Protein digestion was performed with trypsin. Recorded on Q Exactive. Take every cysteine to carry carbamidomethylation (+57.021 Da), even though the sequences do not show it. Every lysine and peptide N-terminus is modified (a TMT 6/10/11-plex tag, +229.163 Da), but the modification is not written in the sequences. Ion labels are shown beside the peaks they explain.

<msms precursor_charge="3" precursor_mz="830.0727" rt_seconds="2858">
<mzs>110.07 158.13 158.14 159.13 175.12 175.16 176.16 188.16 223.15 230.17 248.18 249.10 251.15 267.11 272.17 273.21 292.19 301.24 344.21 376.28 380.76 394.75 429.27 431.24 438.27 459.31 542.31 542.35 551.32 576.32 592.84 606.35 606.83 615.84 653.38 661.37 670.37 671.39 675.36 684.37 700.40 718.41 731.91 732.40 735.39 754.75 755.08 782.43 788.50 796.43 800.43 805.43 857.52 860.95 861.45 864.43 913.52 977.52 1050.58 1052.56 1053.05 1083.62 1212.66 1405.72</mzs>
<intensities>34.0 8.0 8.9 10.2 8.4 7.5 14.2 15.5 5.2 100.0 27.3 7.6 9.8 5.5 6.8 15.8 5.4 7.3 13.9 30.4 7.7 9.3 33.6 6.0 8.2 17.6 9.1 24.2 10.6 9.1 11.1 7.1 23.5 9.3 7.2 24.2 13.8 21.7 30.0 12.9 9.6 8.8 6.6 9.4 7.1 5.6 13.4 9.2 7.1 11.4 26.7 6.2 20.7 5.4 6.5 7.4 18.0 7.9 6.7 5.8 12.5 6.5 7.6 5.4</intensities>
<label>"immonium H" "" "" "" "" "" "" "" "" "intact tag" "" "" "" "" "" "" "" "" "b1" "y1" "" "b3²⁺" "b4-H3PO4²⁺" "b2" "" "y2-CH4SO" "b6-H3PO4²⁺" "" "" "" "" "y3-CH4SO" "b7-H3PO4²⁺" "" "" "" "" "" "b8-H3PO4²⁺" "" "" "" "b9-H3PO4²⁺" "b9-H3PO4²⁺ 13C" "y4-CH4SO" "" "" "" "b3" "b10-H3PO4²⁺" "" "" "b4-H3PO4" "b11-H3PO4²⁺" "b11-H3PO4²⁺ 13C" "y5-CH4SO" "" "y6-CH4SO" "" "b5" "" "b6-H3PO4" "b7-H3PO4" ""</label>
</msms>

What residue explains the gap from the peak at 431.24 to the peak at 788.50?
Observed 357.26, residue mass 357.26, matched to lysine (K) with a TMT 6/10/11-plex tag.

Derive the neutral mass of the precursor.
M = (m/z − 1.00728) × 3 = 2487.196 Da.

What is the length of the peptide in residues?
The peptide has 14 residues.

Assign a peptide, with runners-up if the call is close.
NSKS(+79.97)PEEHLEEM(+15.99)M(+15.99)K (confidence 0.99)

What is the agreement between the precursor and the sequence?
m/z calculated: 830.0738. Resulting error: -1.3 ppm.

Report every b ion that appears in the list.
b1, b2, b3 and b5.

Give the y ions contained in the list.
y1.

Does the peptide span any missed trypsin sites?
1, after K3.